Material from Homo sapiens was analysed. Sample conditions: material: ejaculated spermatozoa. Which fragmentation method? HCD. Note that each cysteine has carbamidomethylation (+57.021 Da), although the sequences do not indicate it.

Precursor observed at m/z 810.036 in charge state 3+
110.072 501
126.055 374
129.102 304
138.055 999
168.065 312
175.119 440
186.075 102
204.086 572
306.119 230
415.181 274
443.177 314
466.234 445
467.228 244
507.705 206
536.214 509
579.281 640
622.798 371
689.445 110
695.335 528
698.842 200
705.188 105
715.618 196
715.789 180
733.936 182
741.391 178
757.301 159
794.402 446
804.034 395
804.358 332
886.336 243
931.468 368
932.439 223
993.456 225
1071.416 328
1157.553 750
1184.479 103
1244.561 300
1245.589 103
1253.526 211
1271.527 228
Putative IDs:
1) [Gln->pyro-Glu]-QGHHGQEEQGLSPEHVEVYER (very strong)
Intensity explained: 66%
Bonds covered: 13 of 20
Observed mass: 2427.086 Da
Residues the ladder does not order: Q1-H3, G5-E7, P13-E14, E17-V18, Y19-E20
Peak assignments: immonium H 110.07; y1 175.12; b3 306.12; a4 415.18; b4 443.18; y7^2 466.23; y3 467.23; b9^2 507.71; b10^2 536.21; y9^2 579.28; y10^2 622.80; y5 695.34; y12-H2O^2 698.84; b7 757.30; y6 794.40; precursor-H2O^3 804.03; precursor-NH3^3 804.36; b8 886.34; y7 931.47; y17^2 993.46; b10 1071.42; y9 1157.55; b12-H2O 1253.53; b12 1271.53